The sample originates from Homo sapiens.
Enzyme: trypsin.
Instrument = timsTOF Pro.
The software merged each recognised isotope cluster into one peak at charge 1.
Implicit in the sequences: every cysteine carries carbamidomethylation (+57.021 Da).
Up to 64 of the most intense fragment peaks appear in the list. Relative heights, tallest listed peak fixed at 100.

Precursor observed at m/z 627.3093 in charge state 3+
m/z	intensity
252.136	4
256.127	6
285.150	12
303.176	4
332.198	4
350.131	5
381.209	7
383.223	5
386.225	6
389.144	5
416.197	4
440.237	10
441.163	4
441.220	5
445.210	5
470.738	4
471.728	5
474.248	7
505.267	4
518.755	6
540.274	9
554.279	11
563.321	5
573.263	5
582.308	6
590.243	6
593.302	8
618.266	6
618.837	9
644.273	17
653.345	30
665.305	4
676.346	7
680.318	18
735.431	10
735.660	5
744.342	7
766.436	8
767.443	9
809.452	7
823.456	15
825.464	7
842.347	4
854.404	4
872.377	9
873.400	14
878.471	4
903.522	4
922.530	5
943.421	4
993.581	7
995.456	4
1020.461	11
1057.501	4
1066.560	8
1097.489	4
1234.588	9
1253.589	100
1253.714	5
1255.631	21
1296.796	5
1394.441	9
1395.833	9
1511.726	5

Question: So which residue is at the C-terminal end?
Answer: R = arginine.

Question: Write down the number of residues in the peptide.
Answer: 18 residues in total.

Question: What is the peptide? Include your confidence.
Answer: PGTLCDVAGWGIVNHAGR (confidence 99%)

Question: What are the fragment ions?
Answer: 256.127 b3 | 303.176 y3 | 440.237 y4 | 505.267 y9^2 | 554.279 y5 | 618.837 y12^2 | 644.273 b6 | 653.345 y6 | 676.346 y13^2 | 766.436 y7 | 823.456 y8 | 1066.560 y10 | 1511.726 y14

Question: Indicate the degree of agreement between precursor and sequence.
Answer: Using the theoretical m/z of 627.3126, one obtains an error of -5.2 ppm.